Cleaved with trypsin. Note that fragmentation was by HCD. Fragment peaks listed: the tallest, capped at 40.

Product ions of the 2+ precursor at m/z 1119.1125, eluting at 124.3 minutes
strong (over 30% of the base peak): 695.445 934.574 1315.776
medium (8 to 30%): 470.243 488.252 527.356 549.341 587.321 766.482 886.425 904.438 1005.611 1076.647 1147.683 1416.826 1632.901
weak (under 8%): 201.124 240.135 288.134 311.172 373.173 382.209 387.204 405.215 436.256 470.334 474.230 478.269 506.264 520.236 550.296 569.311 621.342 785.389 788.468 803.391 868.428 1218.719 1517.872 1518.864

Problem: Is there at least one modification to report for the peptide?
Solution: No.

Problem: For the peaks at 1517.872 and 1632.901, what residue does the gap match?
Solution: The spacing comes out at 115.029. That corresponds to aspartate (D), residue mass 115.027.

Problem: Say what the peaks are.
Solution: 1315.776: y15 | 695.445: y7 | 934.574: y10 | 1005.611: y11 | 1632.901: y18 | 1076.647: y12 | 766.482: y8 | 1416.826: y16 | 488.252: b5-18 | 587.321: b6-18 | 1147.683: y13 | 527.356: y5 | 549.341: internal PAGPLI | 904.438: b9-18 | 240.135: internal PAA | 1518.864: y17 isotope | 1517.872: y17 | 382.209: internal PAAAA | 470.334: y4 | 201.124: b2 | 506.264: b5 | 1218.719: y14 | 436.256: internal PAGPL | 311.172: internal PAAA | 373.173: internal GTVD | 387.204: b4-18 | 405.215: b4 | 478.269: a5 | 803.391: b8-18

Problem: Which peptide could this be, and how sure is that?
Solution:
#1 SLFGTVDTTPAAAAPAAPAGPLIK - high, 99%

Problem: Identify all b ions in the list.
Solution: b2, b4 and b5.

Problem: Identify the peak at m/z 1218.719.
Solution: At m/z 1218.719 the ion is y14, which denotes the last 14 residues (AAAAPAAPAGPLIK), charge 1+.

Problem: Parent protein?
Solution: DNA polymerase I (polA, Q6MPP6, Bdellovibrio bacteriovorus), residues 279 to 302.

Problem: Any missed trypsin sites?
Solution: The peptide contains none.